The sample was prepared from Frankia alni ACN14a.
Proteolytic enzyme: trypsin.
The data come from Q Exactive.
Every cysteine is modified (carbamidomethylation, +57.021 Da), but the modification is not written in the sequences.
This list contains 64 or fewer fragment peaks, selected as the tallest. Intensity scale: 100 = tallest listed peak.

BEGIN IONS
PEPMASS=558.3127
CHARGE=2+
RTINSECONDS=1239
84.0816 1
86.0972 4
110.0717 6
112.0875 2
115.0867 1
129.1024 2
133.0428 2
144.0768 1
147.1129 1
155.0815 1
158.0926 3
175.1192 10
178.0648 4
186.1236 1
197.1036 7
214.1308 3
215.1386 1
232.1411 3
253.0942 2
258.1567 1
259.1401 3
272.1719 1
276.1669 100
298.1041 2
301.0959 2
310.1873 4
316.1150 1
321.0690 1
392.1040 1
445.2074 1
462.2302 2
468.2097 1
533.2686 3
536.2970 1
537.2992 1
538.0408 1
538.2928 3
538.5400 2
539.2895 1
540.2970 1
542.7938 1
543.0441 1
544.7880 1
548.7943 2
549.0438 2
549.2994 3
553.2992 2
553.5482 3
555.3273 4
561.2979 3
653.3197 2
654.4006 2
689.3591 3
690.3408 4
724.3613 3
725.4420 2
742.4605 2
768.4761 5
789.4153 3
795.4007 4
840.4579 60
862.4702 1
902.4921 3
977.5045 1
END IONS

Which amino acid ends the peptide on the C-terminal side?
Arginine, symbol R.

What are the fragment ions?
175.1192 y1; 276.1669 y2; 462.2302 y4; 561.2979 y5; 690.3408 y6; 789.4153 y7; 902.4921 y8; 214.1308 b2; 555.3273 b5; 654.4006 b6; 725.4420 b7; 840.4579 b8; 158.0926 y1-NH3; 258.1567 y2-H2O; 259.1401 y2-NH3; 445.2074 y4-NH3; 197.1036 b2-NH3; 310.1873 b3-NH3; 538.2928 b5-NH3; 549.2994 prec-H2O²⁺; 86.0972 imm L/I; 112.0875 imm R-NH3

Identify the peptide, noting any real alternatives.
GRLVEVADTR (confidence 99%)

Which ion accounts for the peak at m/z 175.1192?
Identity of m/z 175.1192: y1 - the last residue (R), charge 1+.

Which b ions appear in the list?
b2, b5, b6, b7 and b8.

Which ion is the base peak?
The peak at m/z 276.1669 is assigned to y2, which represents the last 2 residues (TR), charge 1+.

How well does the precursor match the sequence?
Referenced to the computed m/z of 558.3120, the error is +1.2 ppm.